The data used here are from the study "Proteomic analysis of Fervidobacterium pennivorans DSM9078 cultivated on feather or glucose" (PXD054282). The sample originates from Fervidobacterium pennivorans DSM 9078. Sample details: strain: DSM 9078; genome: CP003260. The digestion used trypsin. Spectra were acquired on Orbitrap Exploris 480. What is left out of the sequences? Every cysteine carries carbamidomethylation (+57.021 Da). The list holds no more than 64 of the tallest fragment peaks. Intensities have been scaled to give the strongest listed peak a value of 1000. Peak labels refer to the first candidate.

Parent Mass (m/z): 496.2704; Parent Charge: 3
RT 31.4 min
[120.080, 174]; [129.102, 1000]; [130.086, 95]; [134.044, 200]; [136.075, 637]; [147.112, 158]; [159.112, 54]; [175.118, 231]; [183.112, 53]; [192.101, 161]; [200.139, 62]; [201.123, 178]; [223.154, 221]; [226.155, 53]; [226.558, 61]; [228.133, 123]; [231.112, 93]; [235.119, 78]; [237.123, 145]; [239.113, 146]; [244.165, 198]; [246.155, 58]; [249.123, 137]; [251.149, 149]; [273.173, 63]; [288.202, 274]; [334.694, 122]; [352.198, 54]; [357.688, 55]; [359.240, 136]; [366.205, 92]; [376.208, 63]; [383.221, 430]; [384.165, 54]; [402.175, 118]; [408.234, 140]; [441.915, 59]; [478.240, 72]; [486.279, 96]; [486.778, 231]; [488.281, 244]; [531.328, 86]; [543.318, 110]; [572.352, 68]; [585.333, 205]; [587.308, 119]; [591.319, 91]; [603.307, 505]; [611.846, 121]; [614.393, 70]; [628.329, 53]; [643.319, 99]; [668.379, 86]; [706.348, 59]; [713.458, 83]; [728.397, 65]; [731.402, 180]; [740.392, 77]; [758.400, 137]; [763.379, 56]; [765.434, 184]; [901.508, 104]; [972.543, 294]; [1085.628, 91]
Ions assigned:
y1 +R 175.118
y2 +A 246.155
y3 +I 359.240
y4 +E 488.281
y5 +D 603.307
y6 +K 731.402
y6(2+) 366.205
y8 +GI 901.508
y9 +A 972.543
y9(2+) 486.778
y10 +I 1085.628
y10(2+) 543.318
y11(2+) +H 611.846
y11(3+) 408.234
y12(3+) +T 441.915
b3 +YTH 402.175
b6 +IAG 643.319
y6-NH3(2+) 357.688
b3-H2O 384.165
a2 237.123
int THI 352.198
immonium Y 136.075
What it could be: {"YTHIAGIKDEIAR": "99%"}
Modified residues: none | Calculated mass: 1485.7940 Da | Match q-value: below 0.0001